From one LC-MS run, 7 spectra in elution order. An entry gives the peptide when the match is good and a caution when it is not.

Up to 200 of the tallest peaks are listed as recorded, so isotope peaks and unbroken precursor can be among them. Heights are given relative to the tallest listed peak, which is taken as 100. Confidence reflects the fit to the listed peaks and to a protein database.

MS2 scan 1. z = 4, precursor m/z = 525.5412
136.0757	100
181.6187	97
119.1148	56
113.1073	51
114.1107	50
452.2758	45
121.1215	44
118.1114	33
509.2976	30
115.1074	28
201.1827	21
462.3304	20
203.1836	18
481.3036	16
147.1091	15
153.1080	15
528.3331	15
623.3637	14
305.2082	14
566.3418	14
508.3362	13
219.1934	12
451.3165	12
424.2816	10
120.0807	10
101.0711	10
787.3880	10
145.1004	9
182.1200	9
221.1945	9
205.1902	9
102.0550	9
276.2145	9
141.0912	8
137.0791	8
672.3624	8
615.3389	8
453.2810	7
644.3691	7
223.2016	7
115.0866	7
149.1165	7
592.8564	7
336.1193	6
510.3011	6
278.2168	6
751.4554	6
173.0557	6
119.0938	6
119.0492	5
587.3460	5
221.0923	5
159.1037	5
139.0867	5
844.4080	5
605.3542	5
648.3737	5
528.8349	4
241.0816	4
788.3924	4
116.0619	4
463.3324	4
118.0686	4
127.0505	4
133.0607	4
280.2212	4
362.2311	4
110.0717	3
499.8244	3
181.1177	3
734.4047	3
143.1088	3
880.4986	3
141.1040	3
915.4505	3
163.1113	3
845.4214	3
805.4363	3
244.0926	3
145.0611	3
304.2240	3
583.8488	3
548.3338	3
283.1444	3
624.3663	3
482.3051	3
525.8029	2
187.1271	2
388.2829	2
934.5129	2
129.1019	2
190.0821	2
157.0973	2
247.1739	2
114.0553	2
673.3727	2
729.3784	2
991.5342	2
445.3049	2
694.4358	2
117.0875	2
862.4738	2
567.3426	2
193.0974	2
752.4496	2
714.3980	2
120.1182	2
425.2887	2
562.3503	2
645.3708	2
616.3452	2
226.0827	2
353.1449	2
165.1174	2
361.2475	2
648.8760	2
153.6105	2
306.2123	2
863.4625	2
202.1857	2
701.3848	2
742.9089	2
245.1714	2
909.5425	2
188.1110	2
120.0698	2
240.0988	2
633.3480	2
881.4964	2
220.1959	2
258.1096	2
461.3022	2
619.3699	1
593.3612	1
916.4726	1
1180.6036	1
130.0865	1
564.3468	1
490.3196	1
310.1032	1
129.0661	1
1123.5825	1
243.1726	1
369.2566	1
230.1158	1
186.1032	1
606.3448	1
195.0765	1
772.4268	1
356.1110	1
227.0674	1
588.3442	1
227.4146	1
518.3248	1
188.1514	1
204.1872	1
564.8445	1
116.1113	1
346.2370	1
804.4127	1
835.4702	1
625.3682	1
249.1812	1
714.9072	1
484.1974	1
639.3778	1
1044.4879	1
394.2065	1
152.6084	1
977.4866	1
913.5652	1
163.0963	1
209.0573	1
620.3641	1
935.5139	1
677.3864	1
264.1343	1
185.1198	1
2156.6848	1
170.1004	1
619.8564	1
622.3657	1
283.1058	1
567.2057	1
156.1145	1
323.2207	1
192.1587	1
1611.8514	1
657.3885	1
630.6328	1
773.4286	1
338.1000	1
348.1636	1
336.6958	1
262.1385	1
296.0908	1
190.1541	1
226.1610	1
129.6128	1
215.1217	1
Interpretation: (itraq8)-FYGDQEK(itraq8)D(cam)K(itraq8) (uncertain, 45%) / (itraq8)-FYGDQE(cam)K(itraq8)DK(itraq8) (outside chance, 25%) / none of these (outside chance, 30%)
Ion assignments (best match):
101.0711 immonium Q
102.0550 immonium E
113.1073 tag reporter
114.1107 tag reporter
115.1074 tag reporter
116.1113 tag reporter
118.1114 tag reporter
119.1148 tag reporter
120.1182 tag reporter
121.1215 tag reporter
136.0757 immonium Y
137.0791 immonium Y isotope
226.1610 y1²⁺
336.1193 internal-YGD
424.2816 a1
425.2887 a1 isotope
451.3165 y1
452.2758 b1
453.2810 b1 isotope
528.3331 y3²⁺
528.8349 y3²⁺ isotope
583.8488 y4-H2O²⁺
587.3460 a2
588.3442 a2 isotope
592.8564 y4²⁺
593.3612 y4²⁺ isotope
605.3542 y2-H2O
615.3389 b2
616.3452 b2 isotope
623.3637 y2
624.3663 y2 isotope
625.3682 y2 2nd isotope
644.3691 a3
645.3708 a3 isotope
648.3737 y5-NH3²⁺
648.8760 y5-NH3²⁺ isotope
672.3624 b3
714.3980 y6²⁺
742.9089 y7²⁺
787.3880 b4
788.3924 b4 isotope
805.4363 internal-DQEK(itraq8)
915.4505 b5
1044.4879 b6

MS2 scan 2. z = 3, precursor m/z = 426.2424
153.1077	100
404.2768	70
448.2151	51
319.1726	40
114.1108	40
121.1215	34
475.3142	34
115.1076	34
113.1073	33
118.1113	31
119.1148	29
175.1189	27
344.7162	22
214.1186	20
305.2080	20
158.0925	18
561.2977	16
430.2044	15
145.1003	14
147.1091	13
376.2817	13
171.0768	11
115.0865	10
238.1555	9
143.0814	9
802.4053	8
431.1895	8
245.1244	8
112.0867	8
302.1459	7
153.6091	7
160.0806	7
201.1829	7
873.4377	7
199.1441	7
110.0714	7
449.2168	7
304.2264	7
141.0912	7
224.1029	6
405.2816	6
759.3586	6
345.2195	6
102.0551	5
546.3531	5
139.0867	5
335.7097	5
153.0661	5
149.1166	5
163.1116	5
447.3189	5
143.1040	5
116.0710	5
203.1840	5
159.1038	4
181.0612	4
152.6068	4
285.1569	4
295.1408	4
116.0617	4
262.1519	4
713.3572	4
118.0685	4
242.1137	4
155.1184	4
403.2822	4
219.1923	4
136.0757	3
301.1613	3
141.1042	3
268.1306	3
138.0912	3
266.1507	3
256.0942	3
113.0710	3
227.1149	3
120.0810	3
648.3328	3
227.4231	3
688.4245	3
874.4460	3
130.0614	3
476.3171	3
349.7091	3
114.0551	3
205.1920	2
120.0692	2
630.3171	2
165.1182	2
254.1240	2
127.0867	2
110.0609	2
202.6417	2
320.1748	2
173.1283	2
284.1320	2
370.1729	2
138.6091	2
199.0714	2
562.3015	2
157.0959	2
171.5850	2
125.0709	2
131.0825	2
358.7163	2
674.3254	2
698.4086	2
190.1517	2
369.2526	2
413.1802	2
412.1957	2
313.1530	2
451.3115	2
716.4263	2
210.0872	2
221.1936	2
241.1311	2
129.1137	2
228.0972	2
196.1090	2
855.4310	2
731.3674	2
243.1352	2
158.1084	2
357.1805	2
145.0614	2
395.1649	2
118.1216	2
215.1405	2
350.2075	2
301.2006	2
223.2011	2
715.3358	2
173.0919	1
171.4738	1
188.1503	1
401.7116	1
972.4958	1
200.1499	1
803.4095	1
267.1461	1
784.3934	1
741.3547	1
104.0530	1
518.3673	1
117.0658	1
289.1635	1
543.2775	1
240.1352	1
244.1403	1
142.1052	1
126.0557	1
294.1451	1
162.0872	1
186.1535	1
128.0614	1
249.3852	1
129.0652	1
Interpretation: (itraq8)-VAAT(-h2o)SIEGSR (favoured, 80%) / (itraq8)-VAATS(-h2o)IEGSR (outside chance, 10%)
Ion assignments (best match):
102.0551 immonium E
112.0867 immonium R-NH3
113.1073 tag reporter
114.1108 tag reporter
115.0865 internal-AA-CO
115.1076 tag reporter
117.0658 internal-GS-CO
118.1113 tag reporter
118.1216 tag reporter
119.1148 tag reporter
121.1215 tag reporter
129.1137 immonium R
143.0814 internal-AA
145.0614 internal-GS
153.0661 internal-T(-h2o)S-H2O
158.0925 y1-NH3
171.0768 internal-T(-h2o)S
175.1189 y1
215.1405 internal-IE-CO
224.1029 internal-AT(-h2o)S-H2O
242.1137 internal-AT(-h2o)S
243.1352 internal-IE
244.1403 y2-H2O
245.1244 y2-NH3
262.1519 y2
301.1613 y3-H2O
302.1459 y3-NH3
313.1530 internal-AAT(-h2o)S
319.1726 y3
320.1748 y3 isotope
357.1805 y7-H2O²⁺
376.2817 a1
401.7116 y8²⁺
404.2768 b1
405.2816 b1 isotope
430.2044 y4-H2O
431.1895 y4-NH3
447.3189 a2
448.2151 y4
449.2168 y4 isotope
475.3142 b2
476.3171 b2 isotope
518.3673 a3
543.2775 y5-H2O
546.3531 b3
561.2977 y5
562.3015 y5 isotope
630.3171 y6-H2O
648.3328 y6
688.4245 a5
698.4086 b5-H2O
713.3572 y7-H2O
716.4263 b5
731.3674 y7
784.3934 y8-H2O
802.4053 y8
803.4095 y8 isotope
855.4310 y9-H2O
873.4377 y9
874.4460 y9 isotope

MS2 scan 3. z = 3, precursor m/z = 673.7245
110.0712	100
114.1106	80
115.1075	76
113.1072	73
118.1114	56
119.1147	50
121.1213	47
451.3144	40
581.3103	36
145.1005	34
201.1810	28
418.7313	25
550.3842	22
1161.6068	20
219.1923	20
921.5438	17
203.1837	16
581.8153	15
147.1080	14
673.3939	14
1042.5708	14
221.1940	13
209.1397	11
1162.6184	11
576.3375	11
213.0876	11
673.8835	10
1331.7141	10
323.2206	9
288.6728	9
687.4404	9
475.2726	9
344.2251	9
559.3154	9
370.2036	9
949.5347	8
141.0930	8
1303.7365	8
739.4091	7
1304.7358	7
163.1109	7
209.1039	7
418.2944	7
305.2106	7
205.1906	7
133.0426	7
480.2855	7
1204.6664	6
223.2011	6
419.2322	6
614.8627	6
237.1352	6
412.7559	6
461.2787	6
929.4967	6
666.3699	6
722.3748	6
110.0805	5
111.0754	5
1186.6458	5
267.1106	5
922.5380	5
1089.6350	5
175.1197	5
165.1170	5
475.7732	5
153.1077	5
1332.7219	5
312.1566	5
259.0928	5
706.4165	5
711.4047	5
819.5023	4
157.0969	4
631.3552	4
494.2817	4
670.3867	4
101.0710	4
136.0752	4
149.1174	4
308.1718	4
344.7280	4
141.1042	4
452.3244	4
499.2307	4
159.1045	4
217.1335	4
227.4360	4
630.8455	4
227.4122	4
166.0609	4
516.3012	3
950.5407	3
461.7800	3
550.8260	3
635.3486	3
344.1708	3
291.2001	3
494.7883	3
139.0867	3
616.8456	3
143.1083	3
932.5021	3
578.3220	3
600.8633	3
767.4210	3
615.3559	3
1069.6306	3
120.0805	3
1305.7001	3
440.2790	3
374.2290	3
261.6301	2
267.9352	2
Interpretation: (itraq8)-RDYPLPDVAHVK(itraq8) via the M+1 peak (secure, 99%)
Formula: C78[13C]14H148N24[15N]2O24; Monoisotopic mass: 2017.1570 Da; Bonds covered: 9 of 11
Ion assignments:
110.0712 immonium H
111.0754 immonium H isotope
113.1072 tag reporter
114.1106 tag reporter
115.1075 tag reporter
118.1114 tag reporter
119.1147 tag reporter
121.1213 tag reporter
136.0752 immonium Y
209.1039 internal-AH
209.1397 internal-HV-CO
213.0876 internal-PD
237.1352 internal-HV
288.6728 b2²⁺
305.2106 intact tag
308.1718 internal-VAH
312.1566 internal-PDV
344.2251 y3²⁺
344.7280 y3²⁺ isotope
370.2036 b3²⁺
418.7313 b4²⁺
419.2322 b4²⁺ isotope
451.3144 y1
475.2726 b5²⁺
475.7732 b5²⁺ isotope
550.3842 y2
559.3154 b2-NH3
576.3375 b2
581.3103 b7²⁺
581.8153 b7²⁺ isotope
630.8455 b8²⁺
666.3699 b9²⁺
673.3939 prec³⁺
687.4404 y3
711.4047 a3
722.3748 b3-NH3
739.4091 b3
921.5438 a5
932.5021 b5-NH3
949.5347 b5
950.5407 b5 isotope
1069.6306 y7
1161.6068 b7
1162.6184 b7 isotope
1331.7141 b9
1332.7219 b9 isotope

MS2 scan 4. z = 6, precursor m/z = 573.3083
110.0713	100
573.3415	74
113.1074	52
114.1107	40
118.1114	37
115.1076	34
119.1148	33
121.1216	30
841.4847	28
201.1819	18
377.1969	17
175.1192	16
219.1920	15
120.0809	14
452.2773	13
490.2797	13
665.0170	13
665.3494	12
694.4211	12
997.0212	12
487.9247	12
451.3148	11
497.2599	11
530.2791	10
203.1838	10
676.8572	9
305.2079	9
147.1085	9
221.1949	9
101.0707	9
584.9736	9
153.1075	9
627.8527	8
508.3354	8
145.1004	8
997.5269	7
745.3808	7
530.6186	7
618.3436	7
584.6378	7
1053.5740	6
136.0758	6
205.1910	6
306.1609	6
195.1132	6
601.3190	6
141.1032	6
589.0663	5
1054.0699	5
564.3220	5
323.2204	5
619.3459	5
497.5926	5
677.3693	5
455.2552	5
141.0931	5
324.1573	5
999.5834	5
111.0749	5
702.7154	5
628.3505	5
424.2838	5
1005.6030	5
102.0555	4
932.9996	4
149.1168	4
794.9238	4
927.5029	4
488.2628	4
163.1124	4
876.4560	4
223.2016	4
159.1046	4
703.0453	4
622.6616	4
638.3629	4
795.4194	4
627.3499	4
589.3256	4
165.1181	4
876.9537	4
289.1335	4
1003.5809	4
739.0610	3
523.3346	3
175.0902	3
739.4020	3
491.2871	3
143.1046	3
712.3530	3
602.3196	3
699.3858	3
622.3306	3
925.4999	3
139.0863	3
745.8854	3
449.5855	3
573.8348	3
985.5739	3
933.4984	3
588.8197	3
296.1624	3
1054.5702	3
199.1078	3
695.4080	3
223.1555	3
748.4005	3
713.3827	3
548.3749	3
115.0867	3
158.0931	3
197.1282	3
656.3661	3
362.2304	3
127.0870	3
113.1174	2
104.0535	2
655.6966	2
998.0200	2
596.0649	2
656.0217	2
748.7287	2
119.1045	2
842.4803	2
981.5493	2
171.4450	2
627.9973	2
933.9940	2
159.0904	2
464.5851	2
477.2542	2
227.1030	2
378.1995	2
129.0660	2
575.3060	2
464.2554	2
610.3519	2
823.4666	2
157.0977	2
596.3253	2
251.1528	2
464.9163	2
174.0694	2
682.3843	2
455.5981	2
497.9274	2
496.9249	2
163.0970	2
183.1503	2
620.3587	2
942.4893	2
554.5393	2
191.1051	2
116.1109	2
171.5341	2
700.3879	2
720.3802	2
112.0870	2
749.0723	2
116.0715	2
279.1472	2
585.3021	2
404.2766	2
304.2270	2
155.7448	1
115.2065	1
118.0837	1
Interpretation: (itraq8)-GC(cam)GPEK(itraq8)DHVYLQLHHLPPEQLAMR via the M+1 peak (secure, 99%)
Formula: C138[13C]14H241N43[15N]2O41S2; Monoisotopic mass: 3432.8008 Da; Bonds covered: 14 of 23
Ion assignments:
101.0707 immonium Q
102.0555 immonium E
104.0535 immonium M
110.0713 immonium H
111.0749 immonium H isotope
112.0870 immonium R-NH3
113.1074 tag reporter
113.1174 tag reporter
114.1107 tag reporter
115.1076 tag reporter
116.1109 tag reporter
118.1114 tag reporter
119.1045 tag reporter
119.1148 tag reporter
121.1216 tag reporter
136.0758 immonium Y
158.0931 y1-NH3
175.1192 y1
195.1132 internal-PP
199.1078 internal-PE-CO
223.1555 internal-LH-CO
227.1030 internal-PE
251.1528 internal-LH
289.1335 y2-NH3
306.1609 y2
324.1573 internal-PPE
362.2304 b1
377.1969 y3
378.1995 y3 isotope
490.2797 y4
491.2871 y4 isotope
497.2599 b8³⁺
497.5926 b8³⁺ isotope
497.9274 b8³⁺ 2nd isotope
530.2791 b9³⁺
530.6186 b9³⁺ isotope
584.6378 b10³⁺
584.9736 b10³⁺ isotope
596.3253 y10²⁺
601.3190 y5-NH3
602.3196 y5-NH3 isotope
618.3436 y5
619.3459 y5 isotope
622.3306 b11³⁺
622.6616 b11³⁺ isotope
665.0170 b12³⁺
665.3494 b12³⁺ isotope
676.8572 b7²⁺
702.7154 b13³⁺
703.0453 b13³⁺ isotope
745.3808 b8²⁺
745.8854 b8²⁺ isotope
748.4005 b14³⁺
748.7287 b14³⁺ isotope
794.9238 b9²⁺
795.4194 b9²⁺ isotope
876.4560 b10²⁺
876.9537 b10²⁺ isotope
932.9996 b11²⁺
933.4984 b11²⁺ isotope
933.9940 b11²⁺ 2nd isotope
997.0212 b12²⁺
997.5269 b12²⁺ isotope
998.0200 b12²⁺ 2nd isotope
1053.5740 b13²⁺
1054.0699 b13²⁺ isotope
1054.5702 b13²⁺ 2nd isotope

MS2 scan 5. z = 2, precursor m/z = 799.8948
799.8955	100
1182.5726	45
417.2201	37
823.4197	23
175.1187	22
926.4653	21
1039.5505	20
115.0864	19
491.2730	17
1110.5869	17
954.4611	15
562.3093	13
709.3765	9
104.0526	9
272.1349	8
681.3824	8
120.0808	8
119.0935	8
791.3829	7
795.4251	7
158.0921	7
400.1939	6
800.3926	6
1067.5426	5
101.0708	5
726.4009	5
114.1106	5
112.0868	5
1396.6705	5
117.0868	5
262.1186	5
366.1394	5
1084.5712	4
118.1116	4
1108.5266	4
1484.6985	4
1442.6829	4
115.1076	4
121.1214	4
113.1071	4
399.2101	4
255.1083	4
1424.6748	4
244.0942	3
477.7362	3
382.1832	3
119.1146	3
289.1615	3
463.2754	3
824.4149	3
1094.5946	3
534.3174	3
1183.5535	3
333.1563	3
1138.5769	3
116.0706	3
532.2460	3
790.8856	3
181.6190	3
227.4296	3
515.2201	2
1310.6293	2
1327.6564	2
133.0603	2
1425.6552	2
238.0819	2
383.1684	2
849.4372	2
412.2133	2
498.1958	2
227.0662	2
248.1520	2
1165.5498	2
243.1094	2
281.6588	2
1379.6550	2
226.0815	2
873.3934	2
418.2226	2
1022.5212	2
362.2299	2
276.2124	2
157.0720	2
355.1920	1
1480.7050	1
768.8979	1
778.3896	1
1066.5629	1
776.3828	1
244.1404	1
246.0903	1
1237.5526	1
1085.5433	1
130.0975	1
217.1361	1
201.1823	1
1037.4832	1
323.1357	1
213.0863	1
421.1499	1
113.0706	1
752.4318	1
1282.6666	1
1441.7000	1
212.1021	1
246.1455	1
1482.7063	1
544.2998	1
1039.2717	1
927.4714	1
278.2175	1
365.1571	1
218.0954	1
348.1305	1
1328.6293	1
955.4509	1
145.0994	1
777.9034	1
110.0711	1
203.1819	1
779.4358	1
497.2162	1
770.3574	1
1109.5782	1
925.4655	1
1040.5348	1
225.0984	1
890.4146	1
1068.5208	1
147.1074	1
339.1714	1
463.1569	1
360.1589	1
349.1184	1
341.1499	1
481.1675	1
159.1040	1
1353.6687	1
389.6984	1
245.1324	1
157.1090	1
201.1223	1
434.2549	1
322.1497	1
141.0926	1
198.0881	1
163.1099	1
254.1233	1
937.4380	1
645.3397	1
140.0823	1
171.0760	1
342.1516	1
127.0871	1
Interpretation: (itraq8)-E(cam)AFNMIDQNR (probable, 90%)
Formula: C60[13C]7H107N20[15N]O22S; Monoisotopic mass: 1597.7825 Da; Precursor error: -4.7 ppm; Bonds covered: 9 of 9
Ion assignments:
101.0708 immonium Q
104.0526 immonium M
112.0868 immonium R-NH3
113.1071 tag reporter
114.1106 tag reporter
115.1076 tag reporter
118.1116 tag reporter
119.1146 tag reporter
121.1214 tag reporter
157.1090 y1-H2O
158.0921 y1-NH3
175.1187 y1
217.1361 internal-MI-CO
218.0954 internal-NM-CO
243.1094 internal-QN
244.0942 internal-DQ
245.1324 internal-MI
246.0903 internal-NM
262.1186 internal-FN
272.1349 y2-NH3
289.1615 y2
333.1563 internal-AFN
360.1589 internal-MID
399.2101 y3-H2O
400.1939 y3-NH3
417.2201 y3
418.2226 y3 isotope
463.2754 a1
491.2730 b1
515.2201 y4-NH3
532.2460 y4
534.3174 a2
544.2998 b2-H2O
562.3093 b2
645.3397 y5
681.3824 a3
709.3765 b3
790.8856 prec-H2O²⁺
791.3829 prec-NH3²⁺
795.4251 a4
799.8955 prec²⁺
800.3926 prec²⁺ isotope
823.4197 b4
873.3934 y7-NH3
890.4146 y7
926.4653 a5
927.4714 a5 isotope
937.4380 b5-NH3
954.4611 b5
1037.4832 y8
1039.5505 a6
1067.5426 b6
1108.5266 y9
1165.5498 b7-NH3
1182.5726 b7
1310.6293 b8
1396.6705 a9
1424.6748 b9

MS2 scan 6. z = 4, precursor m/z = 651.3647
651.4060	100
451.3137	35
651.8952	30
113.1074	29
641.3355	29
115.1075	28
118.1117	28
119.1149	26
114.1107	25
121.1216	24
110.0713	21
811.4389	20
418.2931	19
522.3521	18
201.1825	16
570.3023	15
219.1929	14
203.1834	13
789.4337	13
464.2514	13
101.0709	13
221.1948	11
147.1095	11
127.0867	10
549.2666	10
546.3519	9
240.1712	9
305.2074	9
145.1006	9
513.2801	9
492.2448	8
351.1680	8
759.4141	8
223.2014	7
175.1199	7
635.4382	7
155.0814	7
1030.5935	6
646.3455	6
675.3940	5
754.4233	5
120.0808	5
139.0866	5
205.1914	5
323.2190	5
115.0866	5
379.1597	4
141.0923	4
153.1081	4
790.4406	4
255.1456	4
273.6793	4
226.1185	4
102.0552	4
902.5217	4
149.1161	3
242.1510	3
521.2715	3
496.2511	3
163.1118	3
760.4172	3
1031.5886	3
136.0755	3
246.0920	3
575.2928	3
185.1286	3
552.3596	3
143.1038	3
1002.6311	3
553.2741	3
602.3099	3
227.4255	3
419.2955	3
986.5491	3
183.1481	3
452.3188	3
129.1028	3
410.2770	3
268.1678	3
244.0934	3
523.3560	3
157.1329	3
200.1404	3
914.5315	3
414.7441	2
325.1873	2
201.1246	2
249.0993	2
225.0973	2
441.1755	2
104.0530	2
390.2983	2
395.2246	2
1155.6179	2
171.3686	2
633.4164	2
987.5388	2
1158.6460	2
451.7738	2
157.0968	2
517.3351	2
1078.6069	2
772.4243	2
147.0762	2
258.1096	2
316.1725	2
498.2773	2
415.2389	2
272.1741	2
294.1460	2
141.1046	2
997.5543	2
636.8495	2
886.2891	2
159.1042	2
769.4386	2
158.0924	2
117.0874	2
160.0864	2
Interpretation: (itraq8)-LQENLQQLQHSTN(deam)QLAK(itraq8) (uncertain, 40%) / (itraq8)-LQENLQQLQHSTNQLAK(itraq8) via the M+1 peak (outside chance, 15%) / (itraq8)-LQENLQQLQ(deam)HSTNQLAK(itraq8) (outside chance, 15%) / (itraq8)-LQENLQQLQHSTNQ(deam)LAK(itraq8) (outside chance, 10%) / none of these (outside chance, 20%)
Ion assignments (best match):
101.0709 immonium Q
102.0552 immonium E
110.0713 immonium H
113.1074 tag reporter
114.1107 tag reporter
115.1075 tag reporter
118.1117 tag reporter
119.1149 tag reporter
121.1216 tag reporter
390.2983 a1
418.2931 b1
419.2955 b1 isotope
451.3137 y1
452.3188 y1 isotope
522.3521 y2
523.3560 y2 isotope
546.3519 b2
635.4382 y3
675.3940 b3
772.4243 b4-NH3
789.4337 b4
790.4406 b4 isotope
902.5217 b5
1030.5935 b6
1031.5886 b6 isotope
1158.6460 b7

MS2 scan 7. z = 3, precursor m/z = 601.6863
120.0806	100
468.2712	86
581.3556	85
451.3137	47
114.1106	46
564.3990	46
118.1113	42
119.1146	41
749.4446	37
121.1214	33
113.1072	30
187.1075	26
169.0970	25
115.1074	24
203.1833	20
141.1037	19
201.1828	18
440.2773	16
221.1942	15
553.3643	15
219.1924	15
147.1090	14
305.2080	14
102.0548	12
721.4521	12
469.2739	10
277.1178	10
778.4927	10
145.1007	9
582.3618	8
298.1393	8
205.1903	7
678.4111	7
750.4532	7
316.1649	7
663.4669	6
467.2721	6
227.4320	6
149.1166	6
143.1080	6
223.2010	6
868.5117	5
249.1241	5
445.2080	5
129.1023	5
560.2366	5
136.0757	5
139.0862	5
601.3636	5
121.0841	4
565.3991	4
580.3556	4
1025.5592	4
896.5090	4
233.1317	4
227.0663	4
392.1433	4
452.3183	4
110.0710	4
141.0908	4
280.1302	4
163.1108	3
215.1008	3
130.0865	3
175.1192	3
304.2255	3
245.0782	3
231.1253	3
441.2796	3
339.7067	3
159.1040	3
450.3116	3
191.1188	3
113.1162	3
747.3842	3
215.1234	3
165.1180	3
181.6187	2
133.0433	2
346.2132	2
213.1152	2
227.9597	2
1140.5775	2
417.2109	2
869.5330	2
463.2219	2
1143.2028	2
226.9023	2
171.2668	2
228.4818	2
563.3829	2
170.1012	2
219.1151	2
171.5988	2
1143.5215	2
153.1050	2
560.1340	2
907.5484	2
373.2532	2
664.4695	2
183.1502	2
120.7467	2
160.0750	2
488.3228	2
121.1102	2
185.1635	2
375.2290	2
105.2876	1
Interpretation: (itraq8)-YLPAFEN(deam)VLK(itraq8) (secure, 99%)
Formula: C72[13C]14H135N17[15N]2O22; Monoisotopic mass: 1802.0439 Da; Precursor error: -3.8 ppm; Bonds covered: 9 of 9
Ion assignments:
102.0548 immonium E
113.1072 tag reporter
113.1162 tag reporter
114.1106 tag reporter
115.1074 tag reporter
118.1113 tag reporter
119.1146 tag reporter
121.1102 tag reporter
121.1214 tag reporter
136.0757 immonium Y
169.0970 internal-PA
170.1012 internal-PA isotope
187.1075 internal-N(deam)V-CO
215.1008 internal-N(deam)V
249.1241 internal-FE-CO
277.1178 internal-FE
305.2080 intact tag
316.1649 internal-PAF
392.1433 internal-FEN(deam)
440.2773 a1
441.2796 a1 isotope
445.2080 internal-PAFE
451.3137 y1
452.3183 y1 isotope
468.2712 b1
469.2739 b1 isotope
553.3643 a2
564.3990 y2
565.3991 y2 isotope
581.3556 b2
582.3618 b2 isotope
663.4669 y3
664.4695 y3 isotope
678.4111 b3
721.4521 a4
749.4446 b4
750.4532 b4 isotope
778.4927 y4
868.5117 a5
896.5090 b5
907.5484 y5
1025.5592 b6
1140.5775 b7

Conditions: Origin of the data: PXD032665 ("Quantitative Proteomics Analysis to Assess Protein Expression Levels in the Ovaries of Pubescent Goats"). Taxonomy: Capra hircus. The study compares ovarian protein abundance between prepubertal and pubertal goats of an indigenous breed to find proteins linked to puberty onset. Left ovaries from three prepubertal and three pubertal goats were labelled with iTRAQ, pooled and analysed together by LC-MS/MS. Sample details: strain: Anhui white goat; material: ovary; itraq mix: prepubertal and pubertal ovaries. Proteins were proteolysed with trypsin. The mass spectrometer was Q Exactive HF.